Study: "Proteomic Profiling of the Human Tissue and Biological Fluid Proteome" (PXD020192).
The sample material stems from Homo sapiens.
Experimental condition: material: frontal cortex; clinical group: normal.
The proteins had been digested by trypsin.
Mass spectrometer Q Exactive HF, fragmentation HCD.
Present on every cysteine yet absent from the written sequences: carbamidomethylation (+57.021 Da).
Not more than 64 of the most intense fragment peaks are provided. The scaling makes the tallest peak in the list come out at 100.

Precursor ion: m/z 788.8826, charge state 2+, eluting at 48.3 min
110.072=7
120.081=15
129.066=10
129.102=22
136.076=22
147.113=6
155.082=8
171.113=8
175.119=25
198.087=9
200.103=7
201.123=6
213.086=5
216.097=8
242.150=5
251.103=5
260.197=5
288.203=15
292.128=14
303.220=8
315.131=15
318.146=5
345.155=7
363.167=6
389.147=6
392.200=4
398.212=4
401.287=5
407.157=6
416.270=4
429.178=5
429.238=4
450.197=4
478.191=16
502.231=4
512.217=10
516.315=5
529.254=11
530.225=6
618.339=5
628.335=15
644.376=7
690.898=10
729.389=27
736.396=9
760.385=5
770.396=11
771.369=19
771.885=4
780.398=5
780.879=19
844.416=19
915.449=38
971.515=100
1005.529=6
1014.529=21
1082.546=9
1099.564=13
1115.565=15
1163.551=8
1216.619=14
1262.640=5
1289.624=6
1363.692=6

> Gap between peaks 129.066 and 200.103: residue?
That is a gap of 71.037, so it matches alanine (A) (residue mass 71.037).

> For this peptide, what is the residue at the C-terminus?
Residue: arginine (R).

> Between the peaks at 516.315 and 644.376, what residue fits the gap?
The separation is 128.061, consistent with glutamine (Q) at residue mass 128.059.

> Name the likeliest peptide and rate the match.
1. GAADYQPTEQDILR, probability 99%

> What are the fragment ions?
129.066 b2 | 136.076 imm Y | 175.119 y1 | 200.103 b3 | 288.203 y2 | 315.131 b4 | 401.287 y3 | 407.157 internal DYQ | 450.197 a5 | 478.191 b5 | 516.315 y4 | 644.376 y5 | 971.515 y8 | 1082.546 y9-NH3 | 1099.564 y9 | 1262.640 y10

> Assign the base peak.
m/z 971.515 is due to y8, that is, the last 8 residues (PTEQDILR), charge 1+.

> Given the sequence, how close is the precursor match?
Compared with the calculated m/z (788.8837), the error amounts to -1.4 ppm.

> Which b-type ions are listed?
b2, b3, b4 and b5.

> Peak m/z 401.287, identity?
m/z 401.287 = y3; the last 3 residues (ILR), charge 1+.